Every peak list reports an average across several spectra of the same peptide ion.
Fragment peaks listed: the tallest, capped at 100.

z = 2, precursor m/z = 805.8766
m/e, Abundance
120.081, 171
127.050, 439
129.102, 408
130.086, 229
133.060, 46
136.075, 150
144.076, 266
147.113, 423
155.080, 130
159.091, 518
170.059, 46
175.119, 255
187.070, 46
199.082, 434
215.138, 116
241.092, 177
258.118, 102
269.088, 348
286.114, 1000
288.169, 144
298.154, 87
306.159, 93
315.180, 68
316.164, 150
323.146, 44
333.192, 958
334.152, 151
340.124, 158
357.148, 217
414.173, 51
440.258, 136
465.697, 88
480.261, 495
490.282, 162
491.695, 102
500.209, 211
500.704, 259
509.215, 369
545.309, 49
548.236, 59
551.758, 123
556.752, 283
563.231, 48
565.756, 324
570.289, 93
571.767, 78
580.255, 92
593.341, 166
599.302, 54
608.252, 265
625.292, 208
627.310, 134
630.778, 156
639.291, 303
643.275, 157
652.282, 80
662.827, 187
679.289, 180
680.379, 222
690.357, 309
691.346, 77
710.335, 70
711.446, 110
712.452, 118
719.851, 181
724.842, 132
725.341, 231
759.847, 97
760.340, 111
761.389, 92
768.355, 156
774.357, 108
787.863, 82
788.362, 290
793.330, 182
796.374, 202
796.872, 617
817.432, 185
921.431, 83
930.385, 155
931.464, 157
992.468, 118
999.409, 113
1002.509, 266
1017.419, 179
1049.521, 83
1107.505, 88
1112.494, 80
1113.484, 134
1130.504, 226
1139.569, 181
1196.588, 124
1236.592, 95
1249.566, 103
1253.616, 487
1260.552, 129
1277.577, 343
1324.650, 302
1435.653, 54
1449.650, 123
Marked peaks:
mz,ion
147.113,y1 +K
333.192,y2 +W
480.261,y3 +F
593.341,y4 +L
680.379,y5 +S
817.432,y6 +H
931.464,y7 +N
1002.509,y8 +A
1139.569,y9 +H
570.289,y9 2+
1196.588,y10 +G
1253.616,y11 +G
627.310,y11 2+
1324.650,y12 +A
662.827,y12 2+
719.851,y13 2+ +N
129.102,y1-H2O
130.086,y1-NH3
315.180,y2-H2O
316.164,y2-NH3
1236.592,y11-NH3
269.088,b2-H2O
340.124,b3-H2O
500.704,b10-H2O 2+
1113.484,b11-H2O
1260.552,b12-H2O
630.778,b12-H2O 2+
796.872,precursor-H2O 2+
323.146,internal HAN
120.081,imm(F)
159.091,imm(W)
Putative peptide: [+58.0055]-NNAGGHANHSLFWK
Confidence: 0.99
PTMs: carboxymethylation on the N-terminus
Chemical formula: C71H99N23O21
Calculated monoisotopic mass: 1609.7386 Da
Share of listed intensity explained: 41%
Source protein: Superoxide dismutase [Mn] (sodA, P00448)

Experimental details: Derived from Escherichia coli. Fragmentation: HCD.